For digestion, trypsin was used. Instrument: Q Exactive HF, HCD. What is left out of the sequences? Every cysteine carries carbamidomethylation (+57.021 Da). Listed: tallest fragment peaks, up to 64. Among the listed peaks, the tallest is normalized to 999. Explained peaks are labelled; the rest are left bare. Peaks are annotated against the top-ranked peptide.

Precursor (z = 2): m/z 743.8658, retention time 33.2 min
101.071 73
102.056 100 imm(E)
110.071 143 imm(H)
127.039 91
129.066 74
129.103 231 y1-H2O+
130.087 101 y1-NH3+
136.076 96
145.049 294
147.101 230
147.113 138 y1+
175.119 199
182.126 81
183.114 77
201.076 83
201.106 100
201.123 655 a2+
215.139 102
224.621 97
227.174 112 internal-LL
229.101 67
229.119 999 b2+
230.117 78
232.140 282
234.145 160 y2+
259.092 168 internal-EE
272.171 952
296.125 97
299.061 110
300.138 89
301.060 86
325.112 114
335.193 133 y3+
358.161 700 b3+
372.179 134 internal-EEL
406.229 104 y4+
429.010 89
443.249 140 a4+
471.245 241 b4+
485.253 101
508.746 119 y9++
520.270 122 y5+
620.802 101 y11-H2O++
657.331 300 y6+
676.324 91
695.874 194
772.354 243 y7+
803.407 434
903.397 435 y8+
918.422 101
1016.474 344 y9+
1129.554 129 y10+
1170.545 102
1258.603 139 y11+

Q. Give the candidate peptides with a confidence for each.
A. VEELLMDHNATSK (99%)

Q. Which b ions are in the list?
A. b2, b3 and b4.

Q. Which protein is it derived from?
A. AAA+ ATPase domain-containing protein (CHLRE_02g107050v5, A0A2K3E2P7), residues 2427 to 2439.

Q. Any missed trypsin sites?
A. None were missed.

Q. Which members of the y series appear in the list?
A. y1, y2, y3, y4, y5, y6, y7, y8, y9, y10 and y11.